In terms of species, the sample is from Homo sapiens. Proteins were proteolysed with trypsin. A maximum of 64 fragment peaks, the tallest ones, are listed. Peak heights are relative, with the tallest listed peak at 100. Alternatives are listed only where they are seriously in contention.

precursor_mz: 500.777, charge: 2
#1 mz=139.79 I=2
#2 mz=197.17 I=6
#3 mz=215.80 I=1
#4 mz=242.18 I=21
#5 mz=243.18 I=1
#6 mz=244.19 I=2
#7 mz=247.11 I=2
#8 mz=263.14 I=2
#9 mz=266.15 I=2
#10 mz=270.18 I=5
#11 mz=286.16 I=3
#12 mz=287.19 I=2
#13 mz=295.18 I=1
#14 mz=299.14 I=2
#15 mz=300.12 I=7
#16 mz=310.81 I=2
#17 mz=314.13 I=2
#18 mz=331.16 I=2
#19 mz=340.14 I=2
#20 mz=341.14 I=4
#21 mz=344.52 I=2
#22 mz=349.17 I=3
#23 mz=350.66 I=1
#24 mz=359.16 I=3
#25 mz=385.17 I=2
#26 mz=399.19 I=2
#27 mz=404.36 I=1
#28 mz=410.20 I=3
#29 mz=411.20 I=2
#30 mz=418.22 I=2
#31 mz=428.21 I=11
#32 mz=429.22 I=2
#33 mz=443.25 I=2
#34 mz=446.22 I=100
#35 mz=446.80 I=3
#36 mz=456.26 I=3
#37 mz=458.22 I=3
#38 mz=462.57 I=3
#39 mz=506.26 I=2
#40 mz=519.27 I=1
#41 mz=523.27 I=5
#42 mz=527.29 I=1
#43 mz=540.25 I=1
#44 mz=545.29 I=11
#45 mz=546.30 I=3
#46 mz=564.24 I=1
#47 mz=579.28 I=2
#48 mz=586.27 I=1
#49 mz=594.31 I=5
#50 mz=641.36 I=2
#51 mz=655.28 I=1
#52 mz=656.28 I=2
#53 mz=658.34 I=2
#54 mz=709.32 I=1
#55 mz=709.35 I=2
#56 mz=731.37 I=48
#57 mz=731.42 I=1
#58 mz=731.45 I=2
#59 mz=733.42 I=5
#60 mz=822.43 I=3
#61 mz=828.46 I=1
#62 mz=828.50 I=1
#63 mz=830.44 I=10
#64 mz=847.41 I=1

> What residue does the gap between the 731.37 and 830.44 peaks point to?
The distance between the peaks is 99.07, which fits the residue mass of valine (V), 99.07.

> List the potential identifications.
  [Carbamidomethyl]-LVWVPSDK: highly likely

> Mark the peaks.
m/z 242.18: a(2)
m/z 270.18: b(2)
m/z 286.16: int(VW)
m/z 300.12: int(PSD)
m/z 331.16: y(3)-H2O
m/z 349.17: y(3)
m/z 399.19: int(VPSD)
m/z 428.21: y(4)-H2O
m/z 446.22: y(4)
m/z 456.26: b(3)
m/z 527.29: y(5)-H2O
m/z 545.29: y(5)
m/z 731.37: y(6)
m/z 830.44: y(7)

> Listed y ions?
y3, y4, y5, y6 and y7.

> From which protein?
Myosin-9 (MYH9, P35579), residues 31 to 38.